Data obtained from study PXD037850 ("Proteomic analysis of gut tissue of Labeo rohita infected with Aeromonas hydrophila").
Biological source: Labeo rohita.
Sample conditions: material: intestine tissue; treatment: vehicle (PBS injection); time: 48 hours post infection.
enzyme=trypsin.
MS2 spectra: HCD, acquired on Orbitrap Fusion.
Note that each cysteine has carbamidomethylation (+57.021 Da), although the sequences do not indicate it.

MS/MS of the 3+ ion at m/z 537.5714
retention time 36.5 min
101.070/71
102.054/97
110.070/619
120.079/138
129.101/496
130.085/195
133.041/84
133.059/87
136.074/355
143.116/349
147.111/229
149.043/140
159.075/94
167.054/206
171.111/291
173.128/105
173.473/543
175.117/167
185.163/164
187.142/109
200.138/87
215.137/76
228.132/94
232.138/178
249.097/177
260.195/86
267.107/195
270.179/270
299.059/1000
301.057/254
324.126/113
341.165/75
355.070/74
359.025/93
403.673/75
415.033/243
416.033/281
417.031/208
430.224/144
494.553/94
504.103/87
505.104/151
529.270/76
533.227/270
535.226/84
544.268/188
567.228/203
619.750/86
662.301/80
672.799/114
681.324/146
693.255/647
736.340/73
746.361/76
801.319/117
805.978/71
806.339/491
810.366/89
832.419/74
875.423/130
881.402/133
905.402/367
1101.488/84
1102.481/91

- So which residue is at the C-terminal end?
  Lysine, written K.

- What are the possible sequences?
  - (+42.01)-SHGWGYAEHNGPEK (0.99)

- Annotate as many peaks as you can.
  y1+ (147.111), y4+ (430.224), y5+ (544.268), y6+ (681.324), y6++ (341.165), y7+ (810.366), y8+ (881.402), y10+ (1101.488), y12++ (672.799), y13+++ (494.553), b2+ (267.107), b3+ (324.126), b5+ (567.228), b7+ (801.319), b11++ (619.750), y1-H2O+ (129.101), y1-NH3+ (130.085), b2-H2O+ (249.097), a1+ (102.054), Imm-H (110.070), Imm-Y (136.074)